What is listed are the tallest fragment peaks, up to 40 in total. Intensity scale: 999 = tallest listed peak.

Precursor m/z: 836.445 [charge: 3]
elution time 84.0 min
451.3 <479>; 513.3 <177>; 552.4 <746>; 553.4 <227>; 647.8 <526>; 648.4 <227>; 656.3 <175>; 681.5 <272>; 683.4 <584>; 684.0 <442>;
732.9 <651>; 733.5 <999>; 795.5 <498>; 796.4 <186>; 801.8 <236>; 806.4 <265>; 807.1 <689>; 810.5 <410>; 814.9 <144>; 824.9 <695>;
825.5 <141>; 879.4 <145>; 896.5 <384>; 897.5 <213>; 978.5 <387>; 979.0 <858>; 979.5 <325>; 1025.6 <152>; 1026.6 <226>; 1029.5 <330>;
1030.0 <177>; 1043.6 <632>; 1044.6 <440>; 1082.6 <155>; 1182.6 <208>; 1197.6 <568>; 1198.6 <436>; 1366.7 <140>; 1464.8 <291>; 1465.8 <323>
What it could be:
* (tmtpro)-FTIEATDDPAVFTNETK(tmtpro), 99%
Calculated monoisotopic mass: 2506.3088 Da
Share of listed intensity explained: 60%
Cleavages seen: 9 of 16
Protein: Cytochrome (KY5_7053c, A0A291QK38)
Stretches of unproven order: F1-D7, T13-N14
Interpreted peaks: 451.3 (y(1) +K(tmtpro)) | 552.4 (y(2) +T) | 681.5 (y(3) +E) | 896.5 (y(5) +TN) | 1043.6 (y(6) +F) | 656.3 (y(9)^2+ +PAV) | 1082.6 (b(7)) | 1197.6 (b(8) +D) | 647.8 (b(9)^2+ +P) | 683.4 (b(10)^2+ +A) | 1464.8 (b(11) +V) | 732.9 (b(11)^2+) | 806.4 (b(12)^2+ +F) | 979.0 (b(15)^2+ +TNE) | 879.4 (y(5)-17) | 1025.6 (y(6)-18) | 1026.6 (y(6)-17) | 795.5 (y(4) or b(4)) | 897.5 (y(5) 13C) | 1044.6 (y(6) 13C) | 1198.6 (b(8) 13C) | 1465.8 (b(11) 13C)

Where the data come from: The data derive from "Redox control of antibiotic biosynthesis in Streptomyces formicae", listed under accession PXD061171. Sampled organism(s): Streptomyces formicae. The sample: material: whole-cell biomass; medium: SFM agar; time: 5 days growth. The digesting enzyme was trypsin. The fragmentation method was CID, and the measurements were made on Orbitrap Eclipse. Fragment m/z values are accurate only to about 0.5.